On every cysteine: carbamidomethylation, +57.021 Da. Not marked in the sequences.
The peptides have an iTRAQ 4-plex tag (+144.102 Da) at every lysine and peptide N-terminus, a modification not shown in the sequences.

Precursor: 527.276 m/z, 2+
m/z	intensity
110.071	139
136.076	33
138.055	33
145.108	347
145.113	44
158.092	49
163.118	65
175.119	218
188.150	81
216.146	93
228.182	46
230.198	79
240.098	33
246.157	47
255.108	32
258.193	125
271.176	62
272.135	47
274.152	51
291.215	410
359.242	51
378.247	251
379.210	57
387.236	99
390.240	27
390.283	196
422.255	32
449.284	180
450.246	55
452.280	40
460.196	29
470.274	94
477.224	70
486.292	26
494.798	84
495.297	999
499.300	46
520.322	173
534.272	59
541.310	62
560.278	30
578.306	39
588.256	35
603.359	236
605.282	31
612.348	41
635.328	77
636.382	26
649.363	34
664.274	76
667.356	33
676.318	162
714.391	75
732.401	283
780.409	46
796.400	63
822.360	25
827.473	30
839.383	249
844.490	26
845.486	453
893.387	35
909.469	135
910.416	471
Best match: EMSGDVK (highly likely, 90%)
Molecular formula: C38[13C]6H76N10[15N]2O15S | Matched intensity: 16% | Organism: Mus musculus | Order not shown by the fragments: S3-D5
Peaks accounted for: 145.108 (cleaved tag), 246.157 (a1), 274.152 (b1), 291.215 (y1), 390.283 (y2), 649.363 (y5), 664.274 (b5), 780.409 (y6)

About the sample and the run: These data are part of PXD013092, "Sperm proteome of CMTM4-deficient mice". The analysed material came from Mus musculus. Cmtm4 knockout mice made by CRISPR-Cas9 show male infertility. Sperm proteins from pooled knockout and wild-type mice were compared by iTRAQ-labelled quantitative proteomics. The sample: material: sperm; itraq mix: Cmtm4 knockout and wild type. Digestion: trypsin. The data come from Q Exactive.